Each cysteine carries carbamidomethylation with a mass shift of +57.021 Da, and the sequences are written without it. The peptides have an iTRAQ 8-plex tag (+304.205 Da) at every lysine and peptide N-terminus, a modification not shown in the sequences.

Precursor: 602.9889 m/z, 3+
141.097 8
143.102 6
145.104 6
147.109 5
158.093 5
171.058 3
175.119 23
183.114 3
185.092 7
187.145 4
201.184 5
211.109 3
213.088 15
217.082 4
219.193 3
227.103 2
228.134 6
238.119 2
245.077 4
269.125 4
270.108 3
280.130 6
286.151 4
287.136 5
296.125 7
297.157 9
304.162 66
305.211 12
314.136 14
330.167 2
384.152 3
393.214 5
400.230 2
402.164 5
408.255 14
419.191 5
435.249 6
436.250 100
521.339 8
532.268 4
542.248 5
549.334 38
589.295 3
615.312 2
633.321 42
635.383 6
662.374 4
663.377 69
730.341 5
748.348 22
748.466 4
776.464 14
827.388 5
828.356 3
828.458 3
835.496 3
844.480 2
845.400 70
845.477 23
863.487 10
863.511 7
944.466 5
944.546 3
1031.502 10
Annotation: 175.119 y(1) +R, 304.162 y(2) +E, 419.191 y(3) +D, 532.268 y(4) +I, 633.321 y(5) +T, 748.348 y(6) +D, 845.400 y(7) +P, 944.466 y(8) +V, 1031.502 y(9) +S, 436.250 b(1) +M, 549.334 b(2) +I, 663.377 b(3) +N, 776.464 b(4) +L, 863.487 b(5) +S, 158.093 y(1)-NH3, 286.151 y(2)-H2O, 287.136 y(2)-NH3, 402.164 y(3)-NH3, 615.312 y(5)-H2O, 730.341 y(6)-H2O, 827.388 y(7)-H2O, 845.477 b(5)-H2O, 944.546 b(6)-H2O, 408.255 a(1), 521.339 a(2), 635.383 a(3), 748.466 a(4), 835.496 a(5), 185.092 internal-PD-CO, 213.088 internal-PD, 217.082 internal-DT, 228.134 internal-IN, 245.077 internal-DE, 296.125 internal-PDT-H2O, 314.136 internal-PDT, 330.167 internal-DTI, 542.248 internal-PDTID, 305.211 intact tag
Peptide candidates:
1) MINLSVPDTIDER (confidence 99%)
Calculated mass: 1805.9500 Da
Mass error: -2.8 ppm
Matched intensity: 85%
Bonds covered: 12 of 12
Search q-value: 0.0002
Stretches of unproven order: none

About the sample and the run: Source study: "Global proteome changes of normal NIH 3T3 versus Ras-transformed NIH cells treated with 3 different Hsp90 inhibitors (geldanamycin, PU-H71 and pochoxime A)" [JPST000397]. The sample was obtained from Mus musculus. Sample details: material: cultured fibroblast cells; time: 24 h treatment; medium: DMEM with 10% fetal bovine serum; mixed in run: normal NIH-3T3 and Ras-transformed NIH-3T3 cells treated with vehicle (DMSO), geldanamycin, PU-H71 or pochoxime A. The digestion used trypsin. Instrument for these spectra: TripleTOF 5600.